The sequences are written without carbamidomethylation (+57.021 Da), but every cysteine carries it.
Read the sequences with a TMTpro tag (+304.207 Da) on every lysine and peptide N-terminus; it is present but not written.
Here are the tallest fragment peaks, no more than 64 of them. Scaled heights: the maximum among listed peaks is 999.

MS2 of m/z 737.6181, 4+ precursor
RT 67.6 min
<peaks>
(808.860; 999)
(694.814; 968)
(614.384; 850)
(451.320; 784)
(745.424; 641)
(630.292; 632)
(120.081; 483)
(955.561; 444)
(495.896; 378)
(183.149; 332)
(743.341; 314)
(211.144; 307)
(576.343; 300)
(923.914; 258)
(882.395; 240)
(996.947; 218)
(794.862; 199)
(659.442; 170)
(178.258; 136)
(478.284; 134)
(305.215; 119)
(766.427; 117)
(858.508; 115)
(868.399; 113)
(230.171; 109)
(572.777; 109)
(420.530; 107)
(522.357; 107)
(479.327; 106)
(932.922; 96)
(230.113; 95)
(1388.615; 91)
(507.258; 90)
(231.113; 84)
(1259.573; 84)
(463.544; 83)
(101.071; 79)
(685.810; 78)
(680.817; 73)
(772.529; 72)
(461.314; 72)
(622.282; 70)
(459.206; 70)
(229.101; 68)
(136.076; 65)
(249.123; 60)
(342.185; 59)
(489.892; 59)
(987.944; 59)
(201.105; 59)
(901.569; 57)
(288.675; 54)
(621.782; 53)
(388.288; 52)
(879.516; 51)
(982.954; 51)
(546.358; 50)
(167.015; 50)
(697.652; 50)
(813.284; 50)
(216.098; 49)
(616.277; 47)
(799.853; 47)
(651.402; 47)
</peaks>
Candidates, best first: {"RN(deam)GHNEMDEPMFTQPLMYK": "98%"}
Formula: C116[13C]14H201N29[15N]4O38S3 | Calculated mass: 2946.4324 Da | Share of listed intensity explained: 84% | Backbone bonds with an ion: 15 of 18 | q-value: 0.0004 | Stretches of unproven order: G3-E6
Peak labels:
<peaks>
(808.860; 999) <b11(2+)>
(694.814; 968) <b9(2+)>
(614.384; 850) <y2>
(451.320; 784) <y1>
(745.424; 641) <y3>
(630.292; 632) <b8(2+)>
(120.081; 483) <F immonium>
(955.561; 444) <y5>
(495.896; 378) <b10(3+)>
(183.149; 332) <int PL-CO>
(743.341; 314) <b10(2+)>
(211.144; 307) <int PL>
(576.343; 300) <b2>
(923.914; 258) <b13-H2O(2+)>
(882.395; 240) <b12(2+)>
(996.947; 218) <b14(2+)>
(794.862; 199) <?>
(659.442; 170) <?>
(178.258; 136) <?>
(478.284; 134) <y5(2+)>
(305.215; 119) <cleaved tag>
(766.427; 117) <?>
(858.508; 115) <y4>
(868.399; 113) <?>
(230.171; 109) <?>
(572.777; 109) <b7(2+)>
(420.530; 107) <b8(3+)>
(522.357; 107) <?>
(479.327; 106) <?>
(932.922; 96) <b13(2+)>
(230.113; 95) <int TQ>
(1388.615; 91) <b9>
(507.258; 90) <b6(2+)>
(231.113; 84) <int FT-H2O>
(1259.573; 84) <b8>
(463.544; 83) <b9(3+)>
(101.071; 79) <Q immonium>
(685.810; 78) <b9-H2O(2+)>
(680.817; 73) <?>
(772.529; 72) <?>
(461.314; 72) <b1>
(622.282; 70) <b13(3+)>
(459.206; 70) <?>
(229.101; 68) <int PM>
(136.076; 65) <Y immonium>
(249.123; 60) <int FT>
(342.185; 59) <int PLM>
(489.892; 59) <?>
(987.944; 59) <b14-H2O(2+)>
(201.105; 59) <int PM-CO>
(901.569; 57) <?>
(288.675; 54) <b2(2+)>
(621.782; 53) <b8-NH3(2+)>
(388.288; 52) <?>
(879.516; 51) <?>
(982.954; 51) <?>
(546.358; 50) <?>
(167.015; 50) <?>
(697.652; 50) <?>
(813.284; 50) <?>
(216.098; 49) <?>
(616.277; 47) <?>
(799.853; 47) <b11-H2O(2+)>
(651.402; 47) <?>
</peaks>

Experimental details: The sample was sourced from Mus musculus. Experimental condition: material: heart. Enzyme: trypsin. Acquisition details: instrument Orbitrap Fusion Lumos, fragmentation HCD.